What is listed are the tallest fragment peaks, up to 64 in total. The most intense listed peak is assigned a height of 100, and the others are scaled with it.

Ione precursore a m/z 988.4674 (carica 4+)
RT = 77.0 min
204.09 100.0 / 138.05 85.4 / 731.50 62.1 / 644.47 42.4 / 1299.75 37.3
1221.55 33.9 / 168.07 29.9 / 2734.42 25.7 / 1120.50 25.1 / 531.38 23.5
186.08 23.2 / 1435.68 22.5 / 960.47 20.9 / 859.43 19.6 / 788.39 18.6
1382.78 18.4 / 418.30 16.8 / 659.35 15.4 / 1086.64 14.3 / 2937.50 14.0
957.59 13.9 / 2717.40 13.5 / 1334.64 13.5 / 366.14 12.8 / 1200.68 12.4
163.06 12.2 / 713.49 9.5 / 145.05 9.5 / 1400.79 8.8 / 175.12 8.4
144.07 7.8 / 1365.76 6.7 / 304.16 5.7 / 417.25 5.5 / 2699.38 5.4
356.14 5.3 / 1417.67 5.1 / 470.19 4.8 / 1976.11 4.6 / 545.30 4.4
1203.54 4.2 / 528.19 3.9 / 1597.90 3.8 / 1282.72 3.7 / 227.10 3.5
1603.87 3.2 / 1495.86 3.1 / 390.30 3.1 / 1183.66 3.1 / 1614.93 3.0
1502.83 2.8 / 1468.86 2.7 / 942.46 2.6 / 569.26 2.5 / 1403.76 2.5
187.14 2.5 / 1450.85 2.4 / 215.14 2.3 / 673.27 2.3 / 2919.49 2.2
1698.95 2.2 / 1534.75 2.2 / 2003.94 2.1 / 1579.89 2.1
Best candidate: (tmtpro)-IIISPEEN(HexNAc2Hex5)VTLTC(cam)TAENQLER, high, 90%
Mods: a TMTpro tag on the N-terminus, an N-glycan of composition HexNAc2Hex5 on N8 and carbamidomethylation on C13 | Chemical formula: C156[13C]7H273N31[15N]2O76S | Bonds covered: 19 of 20 | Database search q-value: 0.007 | Observed mass: 3949.840 Da
Annotation: 138.05 -> HexNAc fragment oxonium, 144.07 -> HexNAc fragment oxonium, 168.07 -> HexNAc-2H2O oxonium, 175.12 -> y1, 186.08 -> HexNAc-H2O oxonium, 187.14 -> internal-TL-CO, 204.09 -> HexNAc oxonium, 215.14 -> internal-TL, 227.10 -> internal-PE, 304.16 -> y2, 356.14 -> internal-PEE, 366.14 -> HexHexNAc oxonium, 390.30 -> a1, 417.25 -> y3, 418.30 -> b1, 470.19 -> internal-PEEN, 528.19 -> Hex2HexNAc oxonium, 531.38 -> b2, 545.30 -> y4, 569.26 -> internal-PEENV, 644.47 -> b3, 659.35 -> y5, 713.49 -> b4-H2O, 731.50 -> b4, 788.39 -> y6, 859.43 -> y7, 942.46 -> y8-H2O, 957.59 -> b6, 960.47 -> y8, 1086.64 -> b7, 1120.50 -> y9, 1183.66 -> b8-NH3, 1200.68 -> b8, 1203.54 -> y10-H2O, 1221.55 -> y10, 1282.72 -> b9-NH3, 1299.75 -> b9, 1334.64 -> y11, 1382.78 -> b10-H2O, 1400.79 -> b10, 1417.67 -> y12-H2O, 1435.68 -> y12, 1495.86 -> b11-H2O, 1534.75 -> y13, 1597.90 -> b12-NH3, 1614.93 -> b12, 2003.94 -> y17, 2734.42 -> Y0, 2937.50 -> Y1

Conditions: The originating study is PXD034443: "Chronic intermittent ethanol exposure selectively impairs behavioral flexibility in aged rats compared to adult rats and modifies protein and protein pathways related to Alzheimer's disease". Sample organism: Rattus norvegicus. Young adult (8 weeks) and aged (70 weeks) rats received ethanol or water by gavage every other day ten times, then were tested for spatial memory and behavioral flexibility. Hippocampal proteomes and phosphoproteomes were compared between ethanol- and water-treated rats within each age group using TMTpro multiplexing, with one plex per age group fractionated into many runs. Cleavage enzyme: trypsin. MS instrument: Q Exactive HF.